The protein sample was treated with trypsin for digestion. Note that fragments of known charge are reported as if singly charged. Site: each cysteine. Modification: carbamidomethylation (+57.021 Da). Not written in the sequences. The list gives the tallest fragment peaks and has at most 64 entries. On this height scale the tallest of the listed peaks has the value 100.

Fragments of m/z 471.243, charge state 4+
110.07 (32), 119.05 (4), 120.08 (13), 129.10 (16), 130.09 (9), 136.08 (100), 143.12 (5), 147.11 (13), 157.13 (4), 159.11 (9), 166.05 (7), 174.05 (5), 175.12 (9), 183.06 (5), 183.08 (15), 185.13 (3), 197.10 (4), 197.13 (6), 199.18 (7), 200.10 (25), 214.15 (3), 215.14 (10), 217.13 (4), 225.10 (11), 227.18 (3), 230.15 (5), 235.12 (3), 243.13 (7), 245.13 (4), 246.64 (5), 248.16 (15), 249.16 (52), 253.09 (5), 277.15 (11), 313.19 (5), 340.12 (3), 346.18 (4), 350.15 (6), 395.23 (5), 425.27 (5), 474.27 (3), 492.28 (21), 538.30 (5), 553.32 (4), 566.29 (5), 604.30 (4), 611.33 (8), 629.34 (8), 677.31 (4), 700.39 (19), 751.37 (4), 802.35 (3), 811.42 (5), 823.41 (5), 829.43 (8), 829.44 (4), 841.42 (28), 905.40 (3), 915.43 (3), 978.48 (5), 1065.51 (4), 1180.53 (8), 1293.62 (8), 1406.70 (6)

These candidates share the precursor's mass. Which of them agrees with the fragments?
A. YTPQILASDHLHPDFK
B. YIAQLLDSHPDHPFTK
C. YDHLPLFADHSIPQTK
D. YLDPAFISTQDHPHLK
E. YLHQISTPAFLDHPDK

B, i.e. YIAQLLDSHPDHPFTK. Matched b and y ions: 1 for A, 13 for B, 2 for C, 2 for D and 2 for E.

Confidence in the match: 99%
Labelled peaks: 136.08 is Y immonium; 249.16 is a2+; 110.07 is H immonium; 841.42 is y7+; 200.10 is int. AQ; 492.28 is y4+; 129.10 is y1-H2O+; 248.16 is y2+; 147.11 is y1+; 120.08 is F immonium; 277.15 is b2+; 225.10 is int. SH; 130.09 is y1-NH3+; 611.33 is y5-H2O+; 1293.62 is y11+; 629.34 is y5+; 1180.53 is y10+; 199.18 is int. LL-CO; 1406.70 is y12+; 350.15 is int. HPD; 230.15 is y2-H2O+; 823.41 is y7-H2O+; 313.19 is int. IAQ; 395.23 is y3+; 246.64 is y4++; 978.48 is y8+; 253.09 is int. DH; 217.13 is int. PF-CO; 1065.51 is y9+; 245.13 is int. PF; 346.18 is int. PFT; 197.10 is int. SH-CO; 157.13 is int. IA-CO; 340.12 is int. DSH; 227.18 is int. LL; 185.13 is int. IA; 474.27 is y4-H2O+; 235.12 is int. HP